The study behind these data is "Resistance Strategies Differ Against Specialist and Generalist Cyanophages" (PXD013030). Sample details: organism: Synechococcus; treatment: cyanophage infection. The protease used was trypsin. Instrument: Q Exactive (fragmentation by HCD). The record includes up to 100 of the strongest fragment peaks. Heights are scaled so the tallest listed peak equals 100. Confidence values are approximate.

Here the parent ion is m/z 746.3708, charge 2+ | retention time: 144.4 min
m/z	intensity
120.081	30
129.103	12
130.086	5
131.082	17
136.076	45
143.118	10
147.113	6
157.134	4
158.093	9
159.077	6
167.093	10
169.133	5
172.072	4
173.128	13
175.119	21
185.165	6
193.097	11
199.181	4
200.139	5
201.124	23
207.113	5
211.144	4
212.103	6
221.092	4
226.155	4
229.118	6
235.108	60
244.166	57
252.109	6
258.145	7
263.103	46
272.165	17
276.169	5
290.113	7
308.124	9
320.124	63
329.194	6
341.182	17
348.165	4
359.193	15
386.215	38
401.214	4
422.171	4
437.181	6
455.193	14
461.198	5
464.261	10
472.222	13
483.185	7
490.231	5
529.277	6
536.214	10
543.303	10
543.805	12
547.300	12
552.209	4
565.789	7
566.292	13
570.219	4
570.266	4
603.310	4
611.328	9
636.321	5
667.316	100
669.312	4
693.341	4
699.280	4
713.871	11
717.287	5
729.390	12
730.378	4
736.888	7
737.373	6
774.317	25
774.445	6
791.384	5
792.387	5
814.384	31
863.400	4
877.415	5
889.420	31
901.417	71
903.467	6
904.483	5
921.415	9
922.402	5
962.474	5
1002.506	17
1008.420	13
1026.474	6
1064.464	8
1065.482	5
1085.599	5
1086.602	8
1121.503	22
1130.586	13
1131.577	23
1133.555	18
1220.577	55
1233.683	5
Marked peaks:
175.119 → y1
401.214 → y3
529.277 → y4
729.390 → y6
889.420 → y7
1002.506 → y8
1133.555 → y9
159.077 → b1
272.165 → b2
359.193 → b3
490.231 → b4
603.310 → b5
1220.577 → b10
158.093 → y1-NH3
341.182 → b3-H2O
472.222 → b4-H2O
131.082 → a1
244.166 → a2
737.373 → prec-H2O²⁺
Peptide: (cam)-TLSMIC(cam)SIQEPR
Match probability: 80%
Other contenders: other (20%)
Observed mass: 1490.727 Da